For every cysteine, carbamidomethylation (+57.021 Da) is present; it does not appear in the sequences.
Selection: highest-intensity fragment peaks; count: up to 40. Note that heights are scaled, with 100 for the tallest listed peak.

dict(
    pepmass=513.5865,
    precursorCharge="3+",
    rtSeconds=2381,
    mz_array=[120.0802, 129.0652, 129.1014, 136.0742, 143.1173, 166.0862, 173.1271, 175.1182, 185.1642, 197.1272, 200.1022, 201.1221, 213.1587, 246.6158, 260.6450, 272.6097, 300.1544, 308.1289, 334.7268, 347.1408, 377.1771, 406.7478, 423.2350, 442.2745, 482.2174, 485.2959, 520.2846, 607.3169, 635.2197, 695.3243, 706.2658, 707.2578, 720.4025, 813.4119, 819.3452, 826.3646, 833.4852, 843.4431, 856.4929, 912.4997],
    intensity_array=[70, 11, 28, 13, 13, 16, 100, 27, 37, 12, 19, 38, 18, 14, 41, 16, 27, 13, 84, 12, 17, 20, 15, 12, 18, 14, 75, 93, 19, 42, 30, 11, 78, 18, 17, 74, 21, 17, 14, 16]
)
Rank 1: GAAM[Oxidation]QCAILSPTFR
Confidence in the match: 99%
Other contenders: none
Modifications: oxidation on M4; Chemical formula: C65H107N19O20S2; Calculated monoisotopic mass: 1537.7381 Da; Mass error: -0.3 ppm; Explained intensity: 54%; Backbone bonds with an ion: 10 of 13; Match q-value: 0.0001; Source protein: Heat shock protein 110 (hsp-110, Q05036); Protein positions: 378-391; Protein's organism: Caenorhabditis elegans; Neutral mass: 1537.738 Da
Fragment assignments:
F immonium	120.0802
b2	129.0652
int LS-CO	173.1271
y1	175.1182
b3	200.1022
int LS	201.1221
y4++	260.6450
b4	347.1408
y3	423.2350
y4	520.2846
y5	607.3169
b6	635.2197
b7	706.2658
y6	720.4025
b8	819.3452
y7	833.4852

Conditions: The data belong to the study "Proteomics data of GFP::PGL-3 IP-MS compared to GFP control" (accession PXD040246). The sample comes from Caenorhabditis elegans. Sample conditions: material: embryos; treatment: heat stress (26 °C); extract: GFP-Trap immunoprecipitation. Enzymatic digestion was performed using trypsin. The mass spectrometer used was Orbitrap Exploris 480, with HCD as the fragmentation method.